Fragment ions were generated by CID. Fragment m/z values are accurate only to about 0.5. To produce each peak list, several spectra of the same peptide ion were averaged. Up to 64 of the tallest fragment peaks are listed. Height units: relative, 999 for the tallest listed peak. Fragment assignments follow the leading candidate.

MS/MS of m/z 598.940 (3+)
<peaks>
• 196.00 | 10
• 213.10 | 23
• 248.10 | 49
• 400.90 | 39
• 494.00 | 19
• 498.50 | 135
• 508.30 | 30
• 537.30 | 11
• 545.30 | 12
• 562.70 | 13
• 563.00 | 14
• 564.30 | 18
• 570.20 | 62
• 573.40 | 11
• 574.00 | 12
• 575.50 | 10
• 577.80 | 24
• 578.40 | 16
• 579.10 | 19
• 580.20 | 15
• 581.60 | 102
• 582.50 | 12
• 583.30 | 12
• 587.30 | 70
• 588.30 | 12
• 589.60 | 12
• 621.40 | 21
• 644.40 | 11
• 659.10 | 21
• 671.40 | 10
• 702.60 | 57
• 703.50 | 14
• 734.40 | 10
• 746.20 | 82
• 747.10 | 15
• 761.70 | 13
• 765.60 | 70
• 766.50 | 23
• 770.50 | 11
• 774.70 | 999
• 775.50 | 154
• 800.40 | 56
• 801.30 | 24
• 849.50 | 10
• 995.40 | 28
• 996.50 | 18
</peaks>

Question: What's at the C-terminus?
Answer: R (arginine).

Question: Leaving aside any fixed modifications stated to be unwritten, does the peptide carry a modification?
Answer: Yes, the peptide has carbamidomethylation on C2 and carbamidomethylation on C6.

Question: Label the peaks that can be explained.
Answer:
- y3 +FWR, 508.30
- y4 +I, 621.40
- y10++, 659.10
- y11++ +S, 702.60
- y12++ +S, 746.20
- y13++ +G, 774.70
- b2 +SC[Carbamidomethyl], 248.10
- y13-H2O++, 765.60

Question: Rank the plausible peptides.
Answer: SC[Carbamidomethyl]GSSC[Carbamidomethyl]AVHDLIFWR
Match confidence: 0.99